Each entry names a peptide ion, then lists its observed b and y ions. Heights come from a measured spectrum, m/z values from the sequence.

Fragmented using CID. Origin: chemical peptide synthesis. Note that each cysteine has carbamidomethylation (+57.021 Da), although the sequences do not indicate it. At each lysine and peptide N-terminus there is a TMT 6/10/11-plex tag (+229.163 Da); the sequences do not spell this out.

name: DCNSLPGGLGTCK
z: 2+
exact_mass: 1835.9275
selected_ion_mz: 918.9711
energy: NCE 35
msms:
  345.197: 50  # b1
  376.276: 30  # y1
  505.228: 20  # b2
  536.306: 50  # y2
  619.271: 70  # b3
  637.354: 40  # y3
  694.376: 150  # y4
  706.303: 250  # b4
  807.460: 30  # y5
  819.387: 559  # b5
  864.481: 70  # y6
  921.503: 10  # y7
  973.461: 30  # b7
  1018.555: 999  # y8
  1030.483: 40  # b8
  1131.639: 70  # y9
  1143.567: 70  # b9
  1200.588: 30  # b10
  1218.671: 50  # y10
  1301.636: 20  # b11
  1332.714: 20  # y11
  1461.666: 20  # b12
  1492.745: 50  # y12

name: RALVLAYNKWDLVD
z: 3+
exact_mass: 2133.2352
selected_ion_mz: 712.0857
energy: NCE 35
msms:
  285.700: 36  # b3^2+
  335.234: 36  # b4^2+
  391.776: 107  # b5^2+
  427.295: 143  # b6^2+
  508.826: 214  # b7^2+
  559.806: 71  # y7^2+
  565.848: 178  # b8^2+
  570.393: 71  # b3
  641.337: 214  # y8^2+
  647.304: 250  # y5
  669.461: 357  # b4
  676.856: 392  # y9^2+
  733.398: 36  # y10^2+
  744.477: 357  # b9^2+
  782.545: 71  # b5
  837.516: 250  # b10^2+
  839.474: 36  # y12^2+
  853.582: 143  # b6
  895.030: 999  # b11^2+
  951.572: 892  # b12^2+
  1001.106: 36  # b13^2+
  1004.561: 71  # y6
  1016.645: 71  # b7
  1118.604: 71  # y7

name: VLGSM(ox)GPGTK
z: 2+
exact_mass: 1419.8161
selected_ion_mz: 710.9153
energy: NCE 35
msms:
  329.239: 689  # b1
  344.713: 10  # y5^2+
  376.276: 360  # y1
  418.231: 10  # y6^2+
  442.323: 699  # b2
  461.747: 50  # y7^2+
  477.323: 120  # y2
  499.344: 320  # b3
  534.345: 70  # y3
  546.800: 140  # y9^2+
  586.376: 400  # b4
  631.398: 579  # y4
  688.419: 999  # y5
  733.412: 210  # b5
  790.433: 200  # b6
  835.455: 120  # y6
  887.486: 20  # b7
  922.487: 150  # y7
  944.507: 40  # b8
  979.508: 380  # y8
  1045.555: 200  # b9
  1092.592: 589  # y9

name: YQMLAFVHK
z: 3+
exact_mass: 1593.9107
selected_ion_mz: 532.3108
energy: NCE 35
msms:
  257.171: 599  # y2^2+
  306.705: 150  # y3^2+
  376.276: 539  # y1
  380.239: 160  # y4^2+
  393.234: 10  # b1
  415.758: 60  # y5^2+
  472.300: 10  # y6^2+
  513.335: 999  # y2
  521.292: 40  # b2
  610.328: 250  # b8^2+
  612.403: 190  # y3
  652.333: 140  # b3
  759.471: 70  # y4
  765.417: 120  # b4
  830.509: 40  # y5
  836.454: 490  # b5
  983.522: 270  # b6
  1082.591: 200  # b7

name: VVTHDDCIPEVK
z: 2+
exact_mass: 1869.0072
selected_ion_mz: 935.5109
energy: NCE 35
msms:
  376.276: 714  # y1
  475.344: 143  # y2
  529.355: 143  # b3
  633.821: 285  # b9^2+
  701.440: 999  # y4
  747.877: 285  # b11^2+
  781.441: 285  # b5
  896.468: 428  # b6
  974.554: 285  # y6
  1056.498: 285  # b7
  1089.581: 285  # y7
  1169.582: 285  # b8
  1204.608: 143  # y8
  1442.715: 143  # y10
  1494.746: 714  # b11